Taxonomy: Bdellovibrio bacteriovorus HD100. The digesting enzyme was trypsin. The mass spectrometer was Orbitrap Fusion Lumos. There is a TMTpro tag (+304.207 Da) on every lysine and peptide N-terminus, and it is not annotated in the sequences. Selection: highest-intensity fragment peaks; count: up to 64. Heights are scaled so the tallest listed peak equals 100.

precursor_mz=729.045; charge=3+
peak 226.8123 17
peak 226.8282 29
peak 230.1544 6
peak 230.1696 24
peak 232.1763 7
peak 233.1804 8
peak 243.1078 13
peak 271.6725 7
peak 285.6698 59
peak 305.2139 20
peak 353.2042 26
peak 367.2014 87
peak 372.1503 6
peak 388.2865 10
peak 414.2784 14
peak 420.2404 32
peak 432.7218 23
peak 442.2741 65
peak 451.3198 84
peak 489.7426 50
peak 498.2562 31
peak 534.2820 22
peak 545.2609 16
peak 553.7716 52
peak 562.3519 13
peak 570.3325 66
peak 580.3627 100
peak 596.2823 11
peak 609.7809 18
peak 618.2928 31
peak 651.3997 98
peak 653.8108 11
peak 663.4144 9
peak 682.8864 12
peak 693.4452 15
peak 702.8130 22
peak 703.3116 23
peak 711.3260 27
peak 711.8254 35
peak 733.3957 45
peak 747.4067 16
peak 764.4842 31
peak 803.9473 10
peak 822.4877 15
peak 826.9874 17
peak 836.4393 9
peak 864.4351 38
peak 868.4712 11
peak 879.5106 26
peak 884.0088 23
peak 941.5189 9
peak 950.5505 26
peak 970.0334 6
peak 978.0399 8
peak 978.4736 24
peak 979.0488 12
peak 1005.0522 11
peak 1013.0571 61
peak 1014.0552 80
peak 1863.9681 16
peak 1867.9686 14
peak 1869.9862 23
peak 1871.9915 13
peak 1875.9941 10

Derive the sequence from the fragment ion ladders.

Precursor m/z = 729.045, charge = 3+, neutral mass = 2184.113 Da.

In the y series, reading runs from the C-terminus and begins at water plus a proton (19.018):
y1 451.3198: +432.3020 = K(+304.21)
y2 580.3627: +129.0429 = E
y3 651.3997: +71.0370 = A
y4 764.4842: +113.0845 = L/I
y5 879.5106: +115.0264 = D
y6 950.5505: +71.0399 = A
MH+ exceeds the last y ion by 1234.57, corresponding to a gap (residues unknown)

b-ion series, N-terminus onward, starting at 1.007 (a proton):
b1 442.2741: +441.2668 = H with the terminal +304.21
b2 570.3325: +128.0584 = Q
b3 733.3957: +163.0632 = Y
b4 864.4351: +131.0394 = M
b5 978.4736: +114.0385 = N

b 978.4736 plus y 950.5505 differs from the neutral mass plus two protons by 257.10 = tentatively A + W, or E + Q, order unknown

Sequence with mass gaps: HQYMN[257.10]ADLAEK. Mass does not tell L from I, so L stands for either.

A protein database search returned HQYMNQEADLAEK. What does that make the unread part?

- QE: calculated 257.101, observed 257.10
The peptide's calculated mass is 2184.113 Da.

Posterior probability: 99%
What each peak is: {"internal-NQ": 243.1078, "b2 2+": 285.6698, "cleaved tag": 305.2139, "b3 2+": 367.2014, "internal-NQE": 372.1503, "a1": 414.2784, "b4 2+": 432.7218, "b1": 442.2741, "y1": 451.3198, "b5 2+": 489.7426, "b6-NH3 2+": 545.2609, "b6 2+": 553.7716, "y2-H2O": 562.3519, "b2": 570.3325, "y2": 580.3627, "b7-NH3 2+": 609.7809, "b7 2+": 618.2928, "y3": 651.3997, "b8 2+": 653.8108, "b9-NH3 2+": 702.8130, "b9-NH3 2+ iso1": 703.3116, "b9 2+": 711.3260, "b9 2+ iso1": 711.8254, "b3": 733.3957, "y4": 764.4842, "a4": 836.4393, "b4": 864.4351, "y5": 879.5106, "y6": 950.5505, "b5": 978.4736}